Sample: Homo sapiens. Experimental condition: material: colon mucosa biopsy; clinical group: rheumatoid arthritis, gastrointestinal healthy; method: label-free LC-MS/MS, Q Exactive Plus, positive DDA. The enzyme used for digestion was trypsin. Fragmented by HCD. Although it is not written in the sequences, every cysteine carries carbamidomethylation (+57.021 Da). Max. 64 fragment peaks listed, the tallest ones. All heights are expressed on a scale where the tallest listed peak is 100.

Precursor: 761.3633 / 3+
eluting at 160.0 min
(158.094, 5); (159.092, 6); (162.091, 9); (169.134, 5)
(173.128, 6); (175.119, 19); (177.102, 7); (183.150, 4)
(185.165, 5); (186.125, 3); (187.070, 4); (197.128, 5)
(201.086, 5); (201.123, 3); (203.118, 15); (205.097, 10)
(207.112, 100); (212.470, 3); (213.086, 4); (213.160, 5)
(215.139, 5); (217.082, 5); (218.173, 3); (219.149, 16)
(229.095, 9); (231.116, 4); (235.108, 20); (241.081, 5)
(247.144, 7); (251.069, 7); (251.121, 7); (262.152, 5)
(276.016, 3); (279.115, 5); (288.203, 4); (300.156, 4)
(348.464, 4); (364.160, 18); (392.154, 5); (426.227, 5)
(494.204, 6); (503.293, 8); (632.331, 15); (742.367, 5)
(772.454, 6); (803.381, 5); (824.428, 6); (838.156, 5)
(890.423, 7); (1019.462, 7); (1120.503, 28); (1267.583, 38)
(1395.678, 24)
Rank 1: SFFGGNYIKFTEEEEQLSR with an M+1 precursor
Certainty: fairly confident, 85%
Also possible: anything else [doubtful, 15%]
Modified residues: none; Formula: C103H149N25O34; Monoisotopic mass: 2280.0699 Da; Share of listed intensity explained: 62%; Protein: Cocaine esterase (CES2, O00748); Taxon: Homo sapiens; Residues the ladder does not order: S1-F2, F3-I8, Q16-L17
Matched peaks:
m/z 207.112: a2
m/z 1267.583: y10
m/z 1120.503: y9
m/z 1395.678: y11
m/z 235.108: b2
m/z 175.119: y1
m/z 364.160: b3-18
m/z 632.331: y5
m/z 205.097: int FG
m/z 503.293: y4
m/z 890.423: y7
m/z 1019.462: y8
m/z 177.102: int FG-28
m/z 173.128: int LS-28
m/z 158.094: y1-17
m/z 262.152: y2
m/z 392.154: int GGNY
m/z 201.123: int LS